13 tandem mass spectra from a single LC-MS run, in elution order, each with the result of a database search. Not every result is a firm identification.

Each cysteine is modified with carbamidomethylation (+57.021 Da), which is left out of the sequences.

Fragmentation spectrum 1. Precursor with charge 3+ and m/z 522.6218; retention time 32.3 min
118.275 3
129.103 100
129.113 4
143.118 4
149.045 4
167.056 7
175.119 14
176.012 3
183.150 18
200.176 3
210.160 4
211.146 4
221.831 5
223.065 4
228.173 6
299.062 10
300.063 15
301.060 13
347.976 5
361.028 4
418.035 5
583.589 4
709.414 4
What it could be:
  KVAGEDTRHQIGVR - 0.60
  something unlisted - 0.40
Measured neutral mass: 1564.844 Da
Explained peaks: {"imm R": 129.113, "y1": 175.119, "a2": 200.176, "b2-H2O": 210.160, "b2-NH3": 211.146, "b2": 228.173, "y6": 709.414}

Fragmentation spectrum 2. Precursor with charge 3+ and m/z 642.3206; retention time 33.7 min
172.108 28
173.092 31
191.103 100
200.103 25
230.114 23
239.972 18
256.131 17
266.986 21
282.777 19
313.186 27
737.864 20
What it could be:
  QALQQQTQKGHDGAAATTA - 0.60
  something unlisted - 0.40
Measured neutral mass: 1923.940 Da
Explained peaks: {"a2": 172.108, "y2-H2O": 173.092, "y2": 191.103, "b2": 200.103, "internal QT": 230.114, "b3": 313.186, "b14-NH3(2+)": 737.864}

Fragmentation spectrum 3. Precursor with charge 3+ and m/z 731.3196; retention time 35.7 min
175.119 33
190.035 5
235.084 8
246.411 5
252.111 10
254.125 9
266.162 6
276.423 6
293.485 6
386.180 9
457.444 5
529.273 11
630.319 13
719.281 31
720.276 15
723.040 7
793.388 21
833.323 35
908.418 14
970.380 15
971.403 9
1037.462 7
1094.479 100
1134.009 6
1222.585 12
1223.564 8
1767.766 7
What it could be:
  NRDMSDNHKGEDYTAGPER - 0.99
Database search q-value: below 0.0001 | Measured neutral mass: 2190.937 Da
Explained peaks: {"y1": 175.119, "internal NH": 252.111, "b2-NH3": 254.125, "internal HK": 266.162, "b3": 386.180, "y5": 529.273, "y6": 630.319, "b6": 719.281, "y7": 793.388, "b7": 833.323, "y8": 908.418, "b8": 970.380, "y9": 1037.462, "y10": 1094.479, "y11": 1222.585}

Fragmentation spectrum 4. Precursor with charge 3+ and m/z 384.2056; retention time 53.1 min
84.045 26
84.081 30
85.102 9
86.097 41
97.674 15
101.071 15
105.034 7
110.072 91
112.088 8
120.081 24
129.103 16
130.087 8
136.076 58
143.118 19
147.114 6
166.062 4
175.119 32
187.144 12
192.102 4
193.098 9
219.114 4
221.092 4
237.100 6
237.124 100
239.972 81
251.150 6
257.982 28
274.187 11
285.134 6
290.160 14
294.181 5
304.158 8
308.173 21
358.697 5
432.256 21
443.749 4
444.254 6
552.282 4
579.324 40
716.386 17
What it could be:
  TYGLHFKER - 0.99
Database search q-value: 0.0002 | Measured neutral mass: 1149.595 Da
Explained peaks: {"imm E-H2O": 84.045, "imm K-NH3": 84.081, "imm L/I": 86.097, "imm H": 110.072, "imm R-NH3": 112.088, "imm F": 120.081, "imm Y": 136.076, "y1": 175.119, "internal YG-CO": 193.098, "internal YG": 221.092, "a2": 237.124, "internal LH": 251.150, "internal HF": 285.134, "y2": 304.158, "internal GLH": 308.173, "y5(2+)": 358.697, "y3": 432.256, "y7(2+)": 443.749, "y4": 579.324, "y5": 716.386}

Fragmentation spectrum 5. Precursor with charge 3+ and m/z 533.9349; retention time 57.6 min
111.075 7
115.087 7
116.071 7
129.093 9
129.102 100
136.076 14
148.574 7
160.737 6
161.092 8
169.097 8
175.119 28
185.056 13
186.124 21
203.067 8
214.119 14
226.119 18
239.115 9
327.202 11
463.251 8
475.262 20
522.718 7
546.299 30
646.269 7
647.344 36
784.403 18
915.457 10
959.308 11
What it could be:
  DDKNVLMHTASVNR - 0.90
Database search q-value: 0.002 | Measured neutral mass: 1598.783 Da
Explained peaks: {"y1": 175.119, "a2": 203.067, "internal NVL": 327.202, "y4": 475.262, "y5": 546.299, "y6": 647.344, "y7": 784.403, "y8": 915.457}

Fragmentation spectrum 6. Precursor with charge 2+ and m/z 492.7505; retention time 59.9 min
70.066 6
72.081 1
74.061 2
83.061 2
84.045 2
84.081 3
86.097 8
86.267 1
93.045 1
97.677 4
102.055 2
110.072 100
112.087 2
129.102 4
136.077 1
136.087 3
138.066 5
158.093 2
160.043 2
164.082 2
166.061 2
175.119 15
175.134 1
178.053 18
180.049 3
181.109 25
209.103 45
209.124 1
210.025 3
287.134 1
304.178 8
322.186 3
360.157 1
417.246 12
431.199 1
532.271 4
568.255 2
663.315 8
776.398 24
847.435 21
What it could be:
  HALMDLER - 0.99
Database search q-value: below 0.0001 | Measured neutral mass: 983.486 Da
Explained peaks: {"imm E-H2O": 84.045, "imm L/I": 86.097, "imm E": 102.055, "imm H": 110.072, "imm R-NH3": 112.087, "y1-NH3": 158.093, "y1": 175.119, "a2": 181.109, "b2": 209.103, "y2-NH3": 287.134, "b3-H2O": 304.178, "b3": 322.186, "internal LMD": 360.157, "y3": 417.246, "internal ALMD": 431.199, "y4": 532.271, "b5": 568.255, "y5": 663.315, "y6": 776.398, "y7": 847.435}

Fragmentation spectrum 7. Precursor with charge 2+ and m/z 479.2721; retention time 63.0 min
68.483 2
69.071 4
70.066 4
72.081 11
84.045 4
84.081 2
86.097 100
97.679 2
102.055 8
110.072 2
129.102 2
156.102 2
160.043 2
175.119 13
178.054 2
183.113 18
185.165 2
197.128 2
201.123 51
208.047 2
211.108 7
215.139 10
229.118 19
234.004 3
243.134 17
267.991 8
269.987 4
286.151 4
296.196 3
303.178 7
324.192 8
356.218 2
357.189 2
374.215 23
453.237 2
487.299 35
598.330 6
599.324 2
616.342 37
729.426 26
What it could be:
  EVIELAQR - 0.99
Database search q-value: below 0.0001 | Measured neutral mass: 956.530 Da
Explained peaks: {"imm V": 72.081, "imm E-H2O": 84.045, "imm L/I": 86.097, "a1": 102.055, "y1": 175.119, "a2": 201.123, "b2-H2O": 211.108, "internal IE-CO": 215.139, "b2": 229.118, "internal IE": 243.134, "y2-NH3": 286.151, "y2": 303.178, "b3-H2O": 324.192, "internal IEL": 356.218, "y3-NH3": 357.189, "y3": 374.215, "b4-H2O": 453.237, "y4": 487.299, "y5-H2O": 598.330, "y5": 616.342, "y6": 729.426}

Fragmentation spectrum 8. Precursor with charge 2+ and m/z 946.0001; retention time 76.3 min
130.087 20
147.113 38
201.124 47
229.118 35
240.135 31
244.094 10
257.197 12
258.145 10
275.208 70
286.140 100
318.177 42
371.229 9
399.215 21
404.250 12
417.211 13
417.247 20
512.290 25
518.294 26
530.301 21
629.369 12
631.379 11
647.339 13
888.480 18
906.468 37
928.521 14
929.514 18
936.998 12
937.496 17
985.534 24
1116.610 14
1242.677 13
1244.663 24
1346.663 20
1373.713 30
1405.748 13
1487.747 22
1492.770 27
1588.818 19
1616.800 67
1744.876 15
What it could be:
  DLGLSYTRPLQENEKK - 0.99
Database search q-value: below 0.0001 | Measured neutral mass: 1889.986 Da
Explained peaks: {"y1-NH3": 130.087, "y1": 147.113, "a2": 201.124, "b2": 229.118, "internal EN": 244.094, "y2-H2O": 257.197, "a3": 258.145, "y2": 275.208, "b3": 286.140, "internal LGLS": 371.229, "y3": 404.250, "y4": 518.294, "y5": 647.339, "y7": 888.480, "b8": 906.468, "p-H2O(2+)": 936.998, "p-NH3(2+)": 937.496, "y8": 985.534, "b10": 1116.610, "y10": 1242.677, "b11": 1244.663, "b12": 1373.713, "y11": 1405.748, "b13": 1487.747, "y12": 1492.770, "y13-NH3": 1588.818, "b14": 1616.800, "b15": 1744.876}

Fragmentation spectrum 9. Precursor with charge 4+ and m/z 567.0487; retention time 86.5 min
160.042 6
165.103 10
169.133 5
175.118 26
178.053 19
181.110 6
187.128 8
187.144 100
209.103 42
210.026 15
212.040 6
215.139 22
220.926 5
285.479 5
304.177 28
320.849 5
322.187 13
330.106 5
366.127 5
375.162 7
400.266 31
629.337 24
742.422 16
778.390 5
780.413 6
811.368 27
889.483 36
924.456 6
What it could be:
  TLTGNNGRFSNTIFINDPKR - 0.90
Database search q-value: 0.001 | Measured neutral mass: 2264.166 Da
Explained peaks: {"y1": 175.118, "a2": 187.144, "b2": 215.139, "internal RF": 304.177, "y3": 400.266, "y5": 629.337, "y6": 742.422, "y7": 889.483, "b17-H2O(2+)": 924.456}

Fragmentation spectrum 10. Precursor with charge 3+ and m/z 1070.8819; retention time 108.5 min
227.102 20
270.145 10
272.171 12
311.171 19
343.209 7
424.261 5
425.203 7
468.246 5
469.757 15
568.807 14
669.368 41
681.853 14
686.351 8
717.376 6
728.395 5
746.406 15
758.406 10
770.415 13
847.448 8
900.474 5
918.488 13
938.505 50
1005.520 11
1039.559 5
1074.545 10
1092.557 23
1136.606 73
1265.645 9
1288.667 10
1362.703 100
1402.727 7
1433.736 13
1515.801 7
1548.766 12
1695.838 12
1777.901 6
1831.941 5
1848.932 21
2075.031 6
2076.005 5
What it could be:
  KTQTSTVTASSPVNIFDAPEPTPATPASAAPR - 0.99
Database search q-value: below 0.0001 | Measured neutral mass: 3209.624 Da
Explained peaks: {"internal PE": 227.102, "internal TPA": 270.145, "y2": 272.171, "internal PVN": 311.171, "y3": 343.209, "internal PEPT": 425.203, "internal PTPAT": 468.246, "y10(2+)": 469.757, "y12(2+)": 568.807, "y7": 669.368, "y14(2+)": 681.853, "internal PVNIFD": 686.351, "y15(2+)": 717.376, "b7-H2O": 728.395, "b7": 746.406, "b15(2+)": 758.406, "y8": 770.415, "b8": 847.448, "b9-H2O": 900.474, "b9": 918.488, "y10": 938.505, "b10": 1005.520, "y11": 1039.559, "b11-H2O": 1074.545, "b11": 1092.557, "y12": 1136.606, "y13": 1265.645, "b13": 1288.667, "y14": 1362.703, "b14": 1402.727, "y15": 1433.736, "b15": 1515.801, "y16": 1548.766, "y17": 1695.838, "b17": 1777.901, "b18": 1848.932, "b20": 2075.031}

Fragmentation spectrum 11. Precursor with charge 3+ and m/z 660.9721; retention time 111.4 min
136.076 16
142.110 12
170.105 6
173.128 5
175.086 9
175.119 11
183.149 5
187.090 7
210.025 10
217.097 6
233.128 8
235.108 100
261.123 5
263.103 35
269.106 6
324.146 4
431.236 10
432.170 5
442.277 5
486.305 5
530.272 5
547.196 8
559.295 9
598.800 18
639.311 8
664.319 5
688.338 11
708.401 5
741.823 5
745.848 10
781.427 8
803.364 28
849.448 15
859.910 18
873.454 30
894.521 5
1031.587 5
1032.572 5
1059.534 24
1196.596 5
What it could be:
  DFIDYMHWGKEQGQAR - 0.99
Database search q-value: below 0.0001 | Measured neutral mass: 1979.894 Da
Explained peaks: {"imm Y": 136.076, "y1": 175.119, "a2": 235.108, "b2": 263.103, "internal MH": 269.106, "internal HW": 324.146, "y4": 431.236, "internal YMH": 432.170, "y9(2+)": 530.272, "internal DYMH": 547.196, "y5": 559.295, "y10(2+)": 598.800, "y11(2+)": 664.319, "y6": 688.338, "y12(2+)": 745.848, "y13(2+)": 803.364, "y14(2+)": 859.910, "y8": 873.454, "y9": 1059.534, "y10": 1196.596}

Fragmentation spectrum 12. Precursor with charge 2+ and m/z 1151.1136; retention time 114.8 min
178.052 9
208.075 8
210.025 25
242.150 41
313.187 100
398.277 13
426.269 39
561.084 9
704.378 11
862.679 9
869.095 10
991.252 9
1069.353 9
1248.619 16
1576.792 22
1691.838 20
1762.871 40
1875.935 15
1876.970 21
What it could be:
  IQAIIADNTIENTSLSQWRK - 0.90
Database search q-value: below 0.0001 | Measured neutral mass: 2300.213 Da
Explained peaks: {"b2": 242.150, "b3": 313.187, "a4": 398.277, "b4": 426.269, "y5": 704.378, "y10": 1248.619, "y13": 1576.792, "y14": 1691.838, "y15": 1762.871, "y16": 1875.935}

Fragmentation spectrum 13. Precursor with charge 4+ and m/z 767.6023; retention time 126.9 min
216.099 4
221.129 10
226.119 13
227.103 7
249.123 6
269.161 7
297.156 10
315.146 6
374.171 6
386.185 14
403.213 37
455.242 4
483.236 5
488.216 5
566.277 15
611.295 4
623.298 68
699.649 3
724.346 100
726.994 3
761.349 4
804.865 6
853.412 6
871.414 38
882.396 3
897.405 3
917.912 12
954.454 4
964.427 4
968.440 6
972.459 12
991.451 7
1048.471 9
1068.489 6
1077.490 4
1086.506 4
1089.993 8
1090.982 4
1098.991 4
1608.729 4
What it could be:
  APGAWQLEDERHMSPEFNTFTGYPMR - 0.99
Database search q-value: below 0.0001 | Measured neutral mass: 3066.380 Da
Explained peaks: {"internal NT": 216.099, "internal TF-CO": 221.129, "b3": 226.119, "internal PE": 227.103, "internal TF": 249.123, "a4": 269.161, "b4": 297.156, "internal WQ": 315.146, "internal PEF": 374.171, "y3-NH3": 386.185, "y3": 403.213, "a5": 455.242, "b5": 483.236, "internal PEFN": 488.216, "y4": 566.277, "b6": 611.295, "y5": 623.298, "y6": 724.346, "b13(2+)": 761.349, "b14(2+)": 804.865, "y7": 871.414, "b16(2+)": 917.912, "y8-H2O": 954.454, "b9": 968.440, "y8": 972.459, "b17(2+)": 991.451, "b18(2+)": 1048.471, "y9-H2O": 1068.489, "y9": 1086.506, "b19-H2O(2+)": 1089.993, "b19(2+)": 1098.991, "b14": 1608.729}

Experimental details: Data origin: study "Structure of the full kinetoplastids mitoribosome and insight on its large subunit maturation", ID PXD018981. Organisms in this study: Leishmania tarentolae and Trypanosoma cruzi cruzi. Proteins were proteolysed with trypsin. Fragment spectra were generated by HCD and measured on Q Exactive.